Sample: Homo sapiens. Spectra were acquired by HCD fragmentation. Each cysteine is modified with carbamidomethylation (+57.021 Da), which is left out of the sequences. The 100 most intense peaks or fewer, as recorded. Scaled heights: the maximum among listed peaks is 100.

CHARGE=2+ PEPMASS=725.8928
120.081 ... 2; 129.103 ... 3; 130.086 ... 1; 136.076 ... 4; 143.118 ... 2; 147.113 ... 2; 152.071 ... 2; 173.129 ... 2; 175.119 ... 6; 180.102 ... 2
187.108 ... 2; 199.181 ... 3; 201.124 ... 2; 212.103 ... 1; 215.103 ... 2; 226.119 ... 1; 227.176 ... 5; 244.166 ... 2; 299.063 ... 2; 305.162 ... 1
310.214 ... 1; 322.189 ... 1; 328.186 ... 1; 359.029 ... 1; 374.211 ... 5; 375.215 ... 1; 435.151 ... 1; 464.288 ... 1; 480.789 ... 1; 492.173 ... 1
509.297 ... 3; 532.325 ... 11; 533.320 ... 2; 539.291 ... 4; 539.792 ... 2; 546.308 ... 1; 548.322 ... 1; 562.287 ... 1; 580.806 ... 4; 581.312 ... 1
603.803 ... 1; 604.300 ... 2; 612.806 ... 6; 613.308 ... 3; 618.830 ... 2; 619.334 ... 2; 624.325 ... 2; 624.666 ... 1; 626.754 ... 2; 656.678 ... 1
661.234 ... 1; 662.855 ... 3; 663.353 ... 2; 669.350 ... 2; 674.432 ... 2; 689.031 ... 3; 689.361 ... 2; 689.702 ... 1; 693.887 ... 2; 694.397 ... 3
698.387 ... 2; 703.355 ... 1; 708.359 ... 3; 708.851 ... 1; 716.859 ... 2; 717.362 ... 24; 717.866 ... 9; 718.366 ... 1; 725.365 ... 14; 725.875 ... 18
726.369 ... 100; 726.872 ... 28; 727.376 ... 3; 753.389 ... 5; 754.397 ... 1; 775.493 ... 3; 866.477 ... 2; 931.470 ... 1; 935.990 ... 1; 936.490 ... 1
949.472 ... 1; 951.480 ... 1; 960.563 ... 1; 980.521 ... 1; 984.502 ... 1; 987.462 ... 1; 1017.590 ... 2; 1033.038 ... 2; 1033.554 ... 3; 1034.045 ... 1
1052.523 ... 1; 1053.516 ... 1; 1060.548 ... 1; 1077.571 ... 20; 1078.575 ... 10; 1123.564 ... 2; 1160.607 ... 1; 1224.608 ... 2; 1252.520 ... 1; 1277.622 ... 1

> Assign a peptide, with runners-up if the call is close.
  ILM(ox)PNIGYGSNKK [0.99]

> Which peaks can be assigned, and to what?
129.103: y1-H2O+, 130.086: y1-NH3+, 136.076: imm(Y), 147.113: y1+, 199.181: a2+, 212.103: internal-PN, 227.176: b2+, 310.214: b3-CH4SO+, 374.211: b3+, 375.215: b3+ 13C, 539.291: y10++, 539.792: y10++ 13C, 580.806: y11-CH4SO++, 581.312: y11-CH4SO++ 13C, 603.803: y11-H2O++, 604.300: y11-NH3++, 612.806: y11++, 613.308: y11++ 13C, 669.350: y12++, 698.387: b6+, 753.389: y7+, 754.397: y7+ 13C, 866.477: y8+, 980.521: y9+, 1060.548: y10-NH3+, 1077.571: y10+, 1078.575: y10+ 13C, 1160.607: y11-CH4SO+, 1224.608: y11+